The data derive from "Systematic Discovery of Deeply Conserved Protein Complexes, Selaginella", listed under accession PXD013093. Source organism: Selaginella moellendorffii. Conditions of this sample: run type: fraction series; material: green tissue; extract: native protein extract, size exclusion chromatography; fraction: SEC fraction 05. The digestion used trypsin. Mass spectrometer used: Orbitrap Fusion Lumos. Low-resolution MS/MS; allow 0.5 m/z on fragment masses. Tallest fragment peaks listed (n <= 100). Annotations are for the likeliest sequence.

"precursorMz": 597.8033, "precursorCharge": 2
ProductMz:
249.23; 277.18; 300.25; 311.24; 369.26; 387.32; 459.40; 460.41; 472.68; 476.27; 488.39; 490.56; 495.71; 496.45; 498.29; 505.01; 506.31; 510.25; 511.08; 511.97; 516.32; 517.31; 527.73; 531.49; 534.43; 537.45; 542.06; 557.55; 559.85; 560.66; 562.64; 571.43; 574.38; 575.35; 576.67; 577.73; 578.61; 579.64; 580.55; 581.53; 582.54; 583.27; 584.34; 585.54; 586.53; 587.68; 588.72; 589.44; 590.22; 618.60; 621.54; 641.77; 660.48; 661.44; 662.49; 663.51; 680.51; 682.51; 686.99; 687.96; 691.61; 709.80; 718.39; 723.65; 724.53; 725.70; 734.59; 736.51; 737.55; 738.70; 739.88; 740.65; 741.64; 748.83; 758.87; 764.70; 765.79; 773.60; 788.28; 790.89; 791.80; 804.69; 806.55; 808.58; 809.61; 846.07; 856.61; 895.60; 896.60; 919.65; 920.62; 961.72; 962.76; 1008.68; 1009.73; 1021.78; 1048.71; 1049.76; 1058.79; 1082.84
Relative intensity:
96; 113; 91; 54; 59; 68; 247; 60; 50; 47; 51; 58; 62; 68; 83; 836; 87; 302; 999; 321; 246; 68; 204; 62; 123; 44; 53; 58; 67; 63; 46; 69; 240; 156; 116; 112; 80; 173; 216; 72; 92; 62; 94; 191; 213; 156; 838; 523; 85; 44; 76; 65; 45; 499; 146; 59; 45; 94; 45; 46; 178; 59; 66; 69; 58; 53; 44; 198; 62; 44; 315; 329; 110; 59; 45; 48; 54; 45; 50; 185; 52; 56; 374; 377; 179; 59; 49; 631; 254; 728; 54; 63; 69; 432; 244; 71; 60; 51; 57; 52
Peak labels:
459.40  y4
574.38  y5 +D
661.44  y6 +S
808.58  y7 +F
895.60  y8 +S
1008.68  y9 +L
505.01  y9^2+
300.25  b3 +SVL
387.32  b4 +S
534.43  b5 +F
621.54  b6 +S
736.51  b7 +D
961.72  b9 +PQ
1048.71  b10 +S
369.26  b4-H2O
718.39  b7-H2O
588.72  precursor-H2O^2+
460.41  y4 isotope
662.49  y6 isotope
737.55  b7 isotope
809.61  y7 isotope
896.60  y8 isotope
1009.73  y9 isotope
1049.76  b10 isotope
Candidate sequences:
* SVLSFSDPQSK: 99%
Calculated monoisotopic mass: 1193.5928 Da
Bonds covered: 8 of 10
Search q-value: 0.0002